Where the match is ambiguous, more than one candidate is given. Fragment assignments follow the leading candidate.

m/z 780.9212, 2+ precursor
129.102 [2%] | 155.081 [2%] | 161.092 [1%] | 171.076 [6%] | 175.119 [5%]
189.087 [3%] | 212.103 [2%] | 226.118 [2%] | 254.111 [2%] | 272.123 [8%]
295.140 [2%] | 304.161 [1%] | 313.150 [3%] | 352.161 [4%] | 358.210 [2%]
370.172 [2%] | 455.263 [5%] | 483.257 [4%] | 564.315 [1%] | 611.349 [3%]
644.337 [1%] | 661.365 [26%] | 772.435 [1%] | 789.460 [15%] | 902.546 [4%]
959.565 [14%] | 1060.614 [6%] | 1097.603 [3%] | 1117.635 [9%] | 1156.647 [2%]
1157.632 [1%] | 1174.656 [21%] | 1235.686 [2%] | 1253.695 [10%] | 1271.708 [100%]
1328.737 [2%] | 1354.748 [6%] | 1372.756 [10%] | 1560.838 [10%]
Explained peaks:
175.12	y1 +R
304.16	y2 +E
564.32	y4 +FL
661.37	y5 +P
789.46	y6 +K
902.55	y7 +I
959.57	y8 +G
1060.61	y9 +T
1117.64	y10 +G
1174.66	y11 +G
1271.71	y12 +P
1372.76	y13 +T
189.09	b2 +ST
644.34	y5-NH3
772.44	y6-NH3
1156.65	y11-H2O
1157.63	y11-NH3
1253.70	y12-H2O
1354.75	y13-H2O
171.08	b2-H2O
272.12	b3-H2O
161.09	a2
1560.84	parent
155.08	internal-PG
212.10	internal-PGG
313.15	internal-TPGG
358.21	internal-PFL
370.17	internal-PGGTG
483.26	internal-PGGTGI
First choice: STTPGGTGIKPFLER
Est. probability: 0.99
Other possibilities: -
PTMs: none | Chemical formula: C69H113N19O22 | Theoretical neutral mass: 1559.8308 Da

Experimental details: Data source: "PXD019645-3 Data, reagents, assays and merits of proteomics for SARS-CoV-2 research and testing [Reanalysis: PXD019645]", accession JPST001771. Sample conditions: material: cells. The protease here was trypsin. The data come from Orbitrap Fusion Lumos.